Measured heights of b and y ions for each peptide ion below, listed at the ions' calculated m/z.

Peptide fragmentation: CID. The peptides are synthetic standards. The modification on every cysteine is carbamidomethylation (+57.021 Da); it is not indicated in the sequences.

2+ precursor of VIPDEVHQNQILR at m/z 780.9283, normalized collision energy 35
- picco 288.2030: 1 (y2)
- picco 310.2125: 1 (b3)
- picco 401.2871: 1 (y3)
- picco 425.2395: 1 (b4)
- picco 454.7567: 1 (y7^2)
- picco 459.7376: 1 (b8^2)
- picco 504.2909: 1 (y8^2)
- picco 516.7591: 1 (b9^2)
- picco 529.3456: 1 (y4)
- picco 554.2820: 1 (b5)
- picco 568.8122: 3 (y9^2)
- picco 626.3256: 1 (y10^2)
- picco 637.3304: 1 (b11^2)
- picco 643.3886: 3 (y5)
- picco 653.3505: 1 (b6)
- picco 674.8521: 100 (y11^2)
- picco 731.3940: 2 (y12^2)
- picco 771.4471: 6 (y6)
- picco 790.4094: 1 (b7)
- picco 908.5061: 9 (y7)
- picco 918.4680: 1 (b8)
- picco 1007.5745: 2 (y8)
- picco 1032.5109: 1 (b9)
- picco 1136.6171: 1 (y9)
- picco 1160.5695: 1 (b10)
- picco 1251.6440: 1 (y10)
- picco 1273.6536: 1 (b11)
- picco 1348.6968: 6 (y11)
- picco 1386.7375: 1 (b12)
- picco 1461.7809: 1 (y12)

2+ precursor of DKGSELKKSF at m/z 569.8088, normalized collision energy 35
- picco 166.0863: 2 (y1)
- picco 244.1292: 5 (b2)
- picco 253.1183: 10 (y2)
- picco 259.1163: 1 (b5^2)
- picco 301.1506: 2 (b3)
- picco 376.2211: 1 (y6^2)
- picco 381.2133: 12 (y3)
- picco 388.1827: 2 (b4)
- picco 419.7371: 1 (y7^2)
- picco 443.7533: 13 (b8^2)
- picco 448.2478: 7 (y8^2)
- picco 487.2693: 26 (b9^2)
- picco 509.3082: 8 (y4)
- picco 512.2953: 100 (y9^2)
- picco 517.2253: 8 (b5)
- picco 622.3923: 10 (y5)
- picco 630.3093: 7 (b6)
- picco 751.4349: 4 (y6)
- picco 758.4043: 18 (b7)
- picco 838.4669: 6 (y7)
- picco 886.4993: 17 (b8)
- picco 895.4883: 34 (y8)
- picco 973.5313: 1 (b9)
- picco 1023.5833: 1 (y9)

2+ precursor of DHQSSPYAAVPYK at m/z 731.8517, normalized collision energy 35
- picco 253.0931: 39 (b2)
- picco 310.1761: 5 (y2)
- picco 326.6379: 1 (b6^2)
- picco 381.1517: 21 (b3)
- picco 406.2211: 1 (y7^2)
- picco 407.2289: 91 (y3)
- picco 408.1696: 17 (b7^2)
- picco 468.1837: 12 (b4)
- picco 479.2067: 1 (b9^2)
- picco 498.2635: 1 (y9^2)
- picco 506.2973: 14 (y4)
- picco 555.2158: 14 (b5)
- picco 577.2673: 7 (b11^2)
- picco 577.3344: 7 (y5)
- picco 605.8088: 2 (y11^2)
- picco 648.3715: 5 (y6)
- picco 652.2686: 1 (b6)
- picco 674.3383: 46 (y12^2)
- picco 811.4349: 2 (y7)
- picco 815.3318: 3 (b7)
- picco 886.3690: 6 (b8)
- picco 908.4876: 54 (y8)
- picco 957.4061: 18 (b9)
- picco 995.5197: 26 (y9)
- picco 1056.4745: 100 (b10)
- picco 1082.5516: 59 (y10)
- picco 1153.5272: 1 (b11)
- picco 1210.6102: 44 (y11)
- picco 1316.5906: 2 (b12)

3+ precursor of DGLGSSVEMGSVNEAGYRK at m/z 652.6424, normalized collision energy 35
- picco 262.1530: 1 (y4^2)
- picco 286.1397: 28 (b3)
- picco 297.6715: 3 (y5^2)
- picco 303.2139: 1 (y2)
- picco 343.1612: 11 (b4)
- picco 362.1928: 1 (y6^2)
- picco 419.2143: 2 (y7^2)
- picco 430.1932: 6 (b5)
- picco 466.2773: 2 (y3)
- picco 468.7485: 1 (y8^2)
- picco 512.2645: 6 (y9^2)
- picco 517.2253: 5 (b6)
- picco 523.2987: 2 (y4)
- picco 540.7753: 8 (y10^2)
- picco 594.3358: 5 (y5)
- picco 606.2955: 15 (y11^2)
- picco 616.2937: 18 (b7)
- picco 670.8168: 56 (y12^2)
- picco 720.3510: 47 (y13^2)
- picco 723.3784: 4 (y6)
- picco 745.3363: 4 (b8)
- picco 763.8670: 92 (y14^2)
- picco 807.3831: 100 (y15^2)
- picco 837.4213: 11 (y7)
- picco 876.3768: 4 (b9)
- picco 905.4072: 4 (b18^2)
- picco 920.9465: 4 (y18^2)
- picco 933.3982: 1 (b10)
- picco 936.4897: 1 (y8)
- picco 1020.4302: 1 (b11)
- picco 1023.5218: 1 (y9)
- picco 1080.5432: 1 (y10)
- picco 1119.4987: 1 (b12)
- picco 1211.5837: 1 (y11)
- picco 1362.5842: 1 (b14)

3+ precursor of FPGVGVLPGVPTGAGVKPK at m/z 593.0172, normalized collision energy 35
- picco 236.1681: 1 (y4^2)
- picco 244.1656: 5 (y2)
- picco 245.1284: 3 (b2)
- picco 264.6788: 1 (y5^2)
- picco 300.1974: 1 (y6^2)
- picco 302.1499: 2 (b3)
- picco 328.7081: 4 (y7^2)
- picco 372.2605: 3 (y3)
- picco 379.2320: 1 (y8^2)
- picco 401.2183: 7 (b4)
- picco 427.7584: 100 (y9^2)
- picco 458.2398: 2 (b5)
- picco 471.3289: 4 (y4)
- picco 477.2926: 1 (y10^2)
- picco 528.3504: 15 (y5)
- picco 554.3297: 18 (y12^2)
- picco 557.3082: 14 (b6)
- picco 599.3875: 3 (y6)
- picco 610.8717: 4 (y13^2)
- picco 656.4090: 15 (y7)
- picco 660.4059: 4 (y14^2)
- picco 670.3923: 14 (b7)
- picco 688.9166: 23 (y15^2)
- picco 738.4509: 5 (y16^2)
- picco 757.4567: 11 (y8)
- picco 766.9616: 34 (y17^2)
- picco 767.4431: 34 (b17^2)
- picco 767.4450: 34 (b8)
- picco 815.4880: 5 (y18^2)
- picco 815.9694: 5 (b18^2)
- picco 824.4665: 23 (b9)
- picco 854.5094: 30 (y9)
- picco 923.5349: 72 (b10)
- picco 953.5778: 1 (y10)
- picco 1010.5993: 1 (y11)
- picco 1020.5877: 1 (b11)
- picco 1107.6521: 2 (y12)
- picco 1121.6354: 1 (b12)
- picco 1178.6569: 1 (b13)
- picco 1220.7361: 1 (y13)
- picco 1249.6940: 1 (b14)
- picco 1306.7155: 1 (b15)
- picco 1405.7838: 1 (b16)

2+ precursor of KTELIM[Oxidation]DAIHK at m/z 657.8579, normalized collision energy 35
- picco 230.1499: 3 (b2)
- picco 284.1717: 13 (y2)
- picco 292.1635: 1 (y5^2)
- picco 293.1840: 1 (b5^2)
- picco 359.1925: 3 (b3)
- picco 365.6812: 1 (y6^2)
- picco 366.7017: 1 (b6^2)
- picco 397.2558: 4 (y3)
- picco 422.2233: 1 (y7^2)
- picco 424.2151: 1 (b7^2)
- picco 468.2929: 33 (y4)
- picco 472.2766: 7 (b4)
- picco 478.7653: 6 (y8^2)
- picco 516.2757: 1 (b9^2)
- picco 543.2866: 6 (y9^2)
- picco 583.3198: 11 (y5)
- picco 584.8052: 43 (b10^2)
- picco 585.3607: 42 (b5)
- picco 593.8105: 100 (y10^2)
- picco 730.3552: 23 (y6)
- picco 732.3961: 5 (b6)
- picco 843.4393: 22 (y7)
- picco 847.4230: 37 (b7)
- picco 918.4601: 7 (b8)
- picco 956.5234: 17 (y8)
- picco 1031.5442: 51 (b9)
- picco 1085.5659: 17 (y9)
- picco 1168.6030: 20 (b10)
- picco 1186.6136: 27 (y10)

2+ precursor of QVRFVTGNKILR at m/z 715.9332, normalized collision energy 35
- picco 228.1343: 4 (b2)
- picco 288.2030: 18 (y2)
- picco 366.2136: 9 (b6^2)
- picco 384.2354: 28 (b3)
- picco 401.2507: 15 (y7^2)
- picco 401.2871: 15 (y3)
- picco 524.3191: 14 (y9^2)
- picco 529.3820: 27 (y4)
- picco 531.3038: 12 (b4)
- picco 572.3353: 47 (b10^2)
- picco 602.3697: 72 (y10^2)
- picco 628.8773: 18 (b11^2)
- picco 630.3722: 47 (b5)
- picco 643.4250: 16 (y5)
- picco 651.9039: 48 (y11^2)
- picco 700.4464: 62 (y6)
- picco 731.4199: 9 (b6)
- picco 788.4413: 9 (b7)
- picco 801.4941: 69 (y7)
- picco 900.5625: 55 (y8)
- picco 902.4843: 36 (b8)
- picco 1030.5792: 39 (b9)
- picco 1047.6310: 100 (y9)
- picco 1143.6633: 16 (b10)
- picco 1203.7321: 2 (y10)
- picco 1256.7473: 85 (b11)
- picco 1302.8004: 1 (y11)

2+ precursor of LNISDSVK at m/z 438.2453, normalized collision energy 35
- picco 147.1128: 2 (y1)
- picco 228.1343: 62 (b2)
- picco 246.1812: 1 (y2)
- picco 268.1397: 1 (y5^2)
- picco 324.6818: 3 (y6^2)
- picco 333.2133: 6 (y3)
- picco 341.2183: 17 (b3)
- picco 381.7032: 1 (y7^2)
- picco 428.2504: 3 (b4)
- picco 448.2402: 10 (y4)
- picco 535.2722: 60 (y5)
- picco 543.2773: 2 (b5)
- picco 630.3093: 1 (b6)
- picco 648.3563: 100 (y6)
- picco 729.3777: 1 (b7)
- picco 762.3992: 14 (y7)

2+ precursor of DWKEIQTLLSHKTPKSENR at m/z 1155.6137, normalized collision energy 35
- picco 418.2045: 1 (y3)
- picco 430.2085: 1 (b3)
- picco 505.2365: 1 (y4)
- picco 559.2511: 1 (b4)
- picco 564.3084: 6 (b9^2)
- picco 592.3126: 1 (y10^2)
- picco 633.3315: 1 (y5)
- picco 672.3351: 1 (b5)
- picco 676.3539: 1 (b11^2)
- picco 705.3966: 1 (y12^2)
- picco 730.3842: 9 (y6)
- picco 740.4014: 1 (b12^2)
- picco 755.9205: 1 (y13^2)
- picco 800.3937: 1 (b6)
- picco 831.4319: 5 (y7)
- picco 839.4516: 1 (b14^2)
- picco 876.4918: 2 (y15^2)
- picco 901.4414: 1 (b7)
- picco 903.4991: 1 (b15^2)
- picco 947.0151: 1 (b16^2)
- picco 959.5269: 4 (y8)
- picco 1005.0605: 1 (y17^2)
- picco 1011.5364: 1 (b17^2)
- picco 1014.5255: 1 (b8)
- picco 1068.5579: 4 (b18^2)
- picco 1096.5858: 4 (y9)
- picco 1098.1002: 100 (y18^2)
- picco 1127.6095: 2 (b9)
- picco 1183.6178: 6 (y10)
- picco 1214.6416: 1 (b10)
- picco 1296.7019: 4 (y11)
- picco 1351.7004: 2 (b11)
- picco 1409.7859: 2 (y12)
- picco 1479.7954: 3 (b12)
- picco 1510.8336: 2 (y13)
- picco 1580.8431: 1 (b13)
- picco 1638.8922: 2 (y14)
- picco 1677.8959: 1 (b14)
- picco 1751.9763: 1 (y15)
- picco 1805.9908: 1 (b15)
- picco 1881.0188: 1 (y16)
- picco 1893.0228: 1 (b16)